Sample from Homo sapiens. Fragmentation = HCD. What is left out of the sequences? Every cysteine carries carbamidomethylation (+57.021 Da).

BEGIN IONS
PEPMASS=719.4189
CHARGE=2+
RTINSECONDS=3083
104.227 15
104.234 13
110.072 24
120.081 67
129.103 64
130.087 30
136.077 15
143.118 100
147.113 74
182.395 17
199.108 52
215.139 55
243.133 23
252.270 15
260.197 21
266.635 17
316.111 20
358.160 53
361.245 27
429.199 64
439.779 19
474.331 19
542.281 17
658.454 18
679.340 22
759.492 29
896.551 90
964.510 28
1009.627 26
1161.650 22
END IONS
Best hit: LEDAIHTAILTLK
Chance of being right: 99%
Elemental formula: C65H112N16O20
Calculated mass: 1436.8239 Da
Matched intensity: 68%
Source protein: Proteasome subunit alpha type-2 (PSMA2, P25787)
Location: 184-196
Organism: Homo sapiens
Neutral mass: 1436.823 Da
Stretches of unproven order: L1-E2, A8-I9
Identified fragments:
y8	896.551
y1	147.113
b4	429.199
y1-H2O	129.103
a2	215.139
b3	358.160
y1-NH3	130.087
y7	759.492
b9	964.510
y3	361.245
y9	1009.627
imm(H)	110.072
b2	243.133
b6	679.340
y2	260.197
internal EDA	316.111
y8-H2O++	439.779
y4	474.331
y6	658.454
b5	542.281